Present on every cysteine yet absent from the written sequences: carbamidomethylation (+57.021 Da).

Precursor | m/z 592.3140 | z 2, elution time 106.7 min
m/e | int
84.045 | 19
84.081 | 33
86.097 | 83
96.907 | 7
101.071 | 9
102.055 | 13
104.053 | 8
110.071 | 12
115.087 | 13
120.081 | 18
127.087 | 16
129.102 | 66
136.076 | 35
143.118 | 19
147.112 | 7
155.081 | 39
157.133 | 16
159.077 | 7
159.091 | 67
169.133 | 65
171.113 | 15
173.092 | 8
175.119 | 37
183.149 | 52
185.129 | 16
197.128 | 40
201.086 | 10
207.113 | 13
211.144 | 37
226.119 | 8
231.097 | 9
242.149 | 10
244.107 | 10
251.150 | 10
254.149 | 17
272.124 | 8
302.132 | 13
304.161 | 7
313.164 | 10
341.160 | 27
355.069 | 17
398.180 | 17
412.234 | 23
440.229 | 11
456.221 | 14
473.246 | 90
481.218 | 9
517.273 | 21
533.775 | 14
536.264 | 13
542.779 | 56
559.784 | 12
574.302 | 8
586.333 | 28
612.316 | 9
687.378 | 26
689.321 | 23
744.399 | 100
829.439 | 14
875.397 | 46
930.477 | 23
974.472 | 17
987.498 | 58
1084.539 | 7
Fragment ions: 86.097 is imm. L/I | 127.087 is internal-PG-CO | 155.081 is internal-PG | 159.077 is internal-GT | 159.091 is imm. W | 169.133 is a2 | 175.119 is y1 | 183.149 is internal-LP-CO | 197.128 is b2 | 211.144 is internal-LP | 244.107 is internal-GW | 254.149 is b3 | 341.160 is internal-PGW | 398.180 is internal-PGWG | 412.234 is a4 | 440.229 is b4 | 456.221 is y4-NH3 | 473.246 is y4 | 533.775 is y10-H2O^2 | 542.779 is y10^2 | 586.333 is y5 | 612.316 is internal-PGWGTL | 687.378 is y6 | 744.399 is y7 | 930.477 is y8 | 987.498 is y9
Candidate peptides:
1. VPGWGTLPSNR - high, 99%
Modifications: none
Share of listed intensity explained: 62%
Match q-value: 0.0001
Measured neutral mass: 1182.613 Da

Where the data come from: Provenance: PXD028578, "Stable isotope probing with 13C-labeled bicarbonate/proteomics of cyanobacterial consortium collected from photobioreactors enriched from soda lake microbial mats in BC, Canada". Sample conditions: organism: cyanobacterial consortium (Candidatus Phormidium alkaliphilum with heterotrophic bacteria); material: cell pellet; treatment: 13C-bicarbonate (2% 13C); setting: stirred photobioreactor, 16:8 h light:dark. The enzyme used for digestion was trypsin. Instrument: Q Exactive; fragmentation: HCD.